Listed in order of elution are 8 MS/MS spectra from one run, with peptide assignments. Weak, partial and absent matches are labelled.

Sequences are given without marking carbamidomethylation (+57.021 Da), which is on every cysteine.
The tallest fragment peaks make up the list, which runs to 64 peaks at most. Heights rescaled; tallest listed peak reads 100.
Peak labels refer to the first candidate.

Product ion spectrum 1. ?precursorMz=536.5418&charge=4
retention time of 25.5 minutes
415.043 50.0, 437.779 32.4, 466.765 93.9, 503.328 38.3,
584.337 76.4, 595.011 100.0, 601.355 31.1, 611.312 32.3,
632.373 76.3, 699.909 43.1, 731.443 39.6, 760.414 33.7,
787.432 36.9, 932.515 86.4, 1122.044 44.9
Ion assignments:
y4 503.328
y5 +E 632.373
y6 +V 731.443
y9 +SGG 932.515
y9++ 466.765
y18+++ 595.011
Match: DGTSPTVKPAASVSGGVETVKR
Chance of being right: 60%
Could also be: none found

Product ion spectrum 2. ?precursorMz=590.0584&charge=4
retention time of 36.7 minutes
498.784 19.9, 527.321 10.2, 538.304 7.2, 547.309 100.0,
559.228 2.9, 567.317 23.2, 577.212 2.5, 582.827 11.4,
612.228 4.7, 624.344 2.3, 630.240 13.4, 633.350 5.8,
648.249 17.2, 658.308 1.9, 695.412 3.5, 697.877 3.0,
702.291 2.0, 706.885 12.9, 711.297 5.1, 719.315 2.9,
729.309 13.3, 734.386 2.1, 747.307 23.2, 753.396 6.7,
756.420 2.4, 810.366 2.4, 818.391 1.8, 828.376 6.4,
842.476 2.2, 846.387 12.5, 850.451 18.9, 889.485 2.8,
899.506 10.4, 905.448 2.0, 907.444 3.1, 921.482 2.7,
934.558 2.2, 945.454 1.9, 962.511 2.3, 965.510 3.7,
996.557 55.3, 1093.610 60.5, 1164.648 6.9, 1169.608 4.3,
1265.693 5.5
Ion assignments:
y5 567.317
y6 +K 695.412
y7 +F 842.476
y8 +G 899.506
y9 +P 996.557
y9++ 498.784
y10 +P 1093.610
y10++ 547.309
y11 +A 1164.648
y11++ 582.827
y12 +T 1265.693
y12++ 633.350
y13++ +F 706.885
y14++ +V 756.420
b6 577.212
b7 +A 648.249
b9 +VV 846.387
b10 +V 945.454
y10-H2O++ 538.304
y12-H2O++ 624.344
y13-H2O++ 697.877
b7-H2O 630.240
b8-H2O 729.309
b9-H2O 828.376
a9 818.391
Match: TSDDTGAVVVFTAPPGFKPPEPK
Chance of being right: 99%
Could also be: none found

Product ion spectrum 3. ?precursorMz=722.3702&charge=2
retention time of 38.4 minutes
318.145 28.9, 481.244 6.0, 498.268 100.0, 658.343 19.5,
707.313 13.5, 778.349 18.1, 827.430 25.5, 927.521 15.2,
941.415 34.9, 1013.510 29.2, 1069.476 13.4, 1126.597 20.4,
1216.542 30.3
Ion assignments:
y4 498.268
y7 +TLD 827.430
y8 +W 1013.510
y9 +L 1126.597
b3 +AVM[Oxidation] 318.145
y4-NH3 481.244
Match: AVM[Oxidation]LWTLDPPER
Chance of being right: 90%
Could also be: none found

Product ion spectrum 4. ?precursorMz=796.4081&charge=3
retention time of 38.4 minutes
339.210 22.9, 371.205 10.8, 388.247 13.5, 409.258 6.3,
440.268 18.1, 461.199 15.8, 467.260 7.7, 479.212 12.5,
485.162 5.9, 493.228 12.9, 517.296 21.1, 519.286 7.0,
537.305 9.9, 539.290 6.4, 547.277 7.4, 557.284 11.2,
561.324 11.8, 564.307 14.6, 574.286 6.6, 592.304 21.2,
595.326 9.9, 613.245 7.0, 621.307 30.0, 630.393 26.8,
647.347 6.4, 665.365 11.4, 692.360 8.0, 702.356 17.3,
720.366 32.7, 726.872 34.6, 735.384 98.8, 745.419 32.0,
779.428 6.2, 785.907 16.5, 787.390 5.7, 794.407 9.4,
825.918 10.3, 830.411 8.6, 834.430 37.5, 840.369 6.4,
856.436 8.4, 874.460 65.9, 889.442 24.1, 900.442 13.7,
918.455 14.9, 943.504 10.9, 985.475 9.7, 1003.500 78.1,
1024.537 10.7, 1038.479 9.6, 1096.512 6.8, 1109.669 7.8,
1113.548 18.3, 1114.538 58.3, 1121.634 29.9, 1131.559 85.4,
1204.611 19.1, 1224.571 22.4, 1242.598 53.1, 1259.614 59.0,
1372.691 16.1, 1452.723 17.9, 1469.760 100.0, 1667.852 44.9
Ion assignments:
y4 517.296
y5 +L 630.393
y6 +D 745.419
y7 +E 874.460
y8 +E 1003.500
y9 +Q 1131.559
y10 +Q 1259.614
y11 +L 1372.691
y12 +P 1469.760
y12++ 735.384
y13++ +T 785.907
y14 +P 1667.852
y14++ 834.430
b4 479.212
b5 +L 592.304
b6 +Q 720.366
b8 +PT 918.455
y7-H2O 856.436
y8-H2O 985.475
y9-H2O 1113.548
y9-NH3 1114.538
y9-H2O++ 557.284
y10-NH3 1242.598
y10-H2O++ 621.307
y12-NH3 1452.723
y12-NH3++ 726.872
y14-NH3++ 825.918
y15-H2O++ 889.442
b4-H2O 461.199
b5-H2O 574.286
b6-H2O 702.356
b8-H2O 900.442
a5 564.307
a6 692.360
int. PLQQ 467.260
int. YSEL 493.228
int. PTPLQ 537.305
int. PTPLQQ 665.365
Match: VYSELQPTPLQQEEDLEQLK
Chance of being right: 99%
Could also be: none found

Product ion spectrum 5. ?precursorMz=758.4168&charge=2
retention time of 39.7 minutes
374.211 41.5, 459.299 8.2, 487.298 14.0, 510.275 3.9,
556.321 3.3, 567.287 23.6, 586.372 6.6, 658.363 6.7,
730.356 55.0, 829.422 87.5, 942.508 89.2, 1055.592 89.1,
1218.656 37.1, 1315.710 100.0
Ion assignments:
y4 510.275
y5 +G 567.287
y6 +Y 730.356
y7 +V 829.422
y8 +I 942.508
y9 +L 1055.592
y10 +Y 1218.656
y11 +P 1315.710
y11++ 658.363
b5-H2O 556.321
int. PYL 374.211
Match: TVPYLIVYGTAYR
Chance of being right: 99%
Could also be: none found

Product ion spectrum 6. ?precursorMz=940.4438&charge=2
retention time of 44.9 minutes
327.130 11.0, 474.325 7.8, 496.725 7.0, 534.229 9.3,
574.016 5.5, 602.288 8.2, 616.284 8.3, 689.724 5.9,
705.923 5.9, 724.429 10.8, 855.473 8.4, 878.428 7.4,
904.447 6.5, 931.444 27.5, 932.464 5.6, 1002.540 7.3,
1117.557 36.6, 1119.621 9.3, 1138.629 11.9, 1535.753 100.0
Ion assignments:
y4 474.325
y6 +SY 724.429
y7 +M 855.473
y8 +F 1002.540
y9 +D 1117.557
y13 1535.753
b3-H2O 327.130
precursor-H2O++ 931.444
Match: QSEPSSFDFMSYIITK
Chance of being right: 90%
Could also be: none found

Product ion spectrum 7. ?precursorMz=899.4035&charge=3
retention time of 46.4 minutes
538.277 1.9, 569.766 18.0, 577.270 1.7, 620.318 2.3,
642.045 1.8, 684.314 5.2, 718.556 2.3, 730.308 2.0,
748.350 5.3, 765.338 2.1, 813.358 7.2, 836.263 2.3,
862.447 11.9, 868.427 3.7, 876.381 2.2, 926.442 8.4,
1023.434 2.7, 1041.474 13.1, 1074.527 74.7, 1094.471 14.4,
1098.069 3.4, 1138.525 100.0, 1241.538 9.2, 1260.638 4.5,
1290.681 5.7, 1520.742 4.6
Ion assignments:
y5 684.314
y6 +E 813.358
y7 +L 926.442
y8 +D 1041.474
y9 +P 1138.525
y9++ 569.766
b7 765.338
b9 +EE 1023.434
b10 +A 1094.471
b11 +F 1241.538
y5-CH4SO 620.318
y7-CH4SO 862.447
y9-CH4SO 1074.527
b8-H2O 876.381
Match: FDSSTNLEEAFMSVPDLETM[Oxidation]NFR
Chance of being right: 90%
Could also be: none found

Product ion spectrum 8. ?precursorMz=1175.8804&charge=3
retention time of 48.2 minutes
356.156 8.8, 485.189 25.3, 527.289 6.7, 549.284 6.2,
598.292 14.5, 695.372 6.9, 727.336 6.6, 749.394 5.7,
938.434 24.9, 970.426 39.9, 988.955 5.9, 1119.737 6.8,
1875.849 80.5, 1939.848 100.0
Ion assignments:
y4 549.284
y6 +SI 749.394
y18 1939.848
y18++ 970.426
b5 598.292
b6 +E 727.336
y18-CH4SO 1875.849
Match: [Gln->pyro-Glu]-QLMEIEFPTSGLASVPGDGEGATEM[Oxidation]TESINM[Oxidation]IR
Chance of being right: 60%
Could also be: none found

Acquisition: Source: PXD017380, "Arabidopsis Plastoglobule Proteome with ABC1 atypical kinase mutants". Biological source: Arabidopsis thaliana. Proteins were digested with trypsin. Measurements were performed with Q Exactive as the instrument.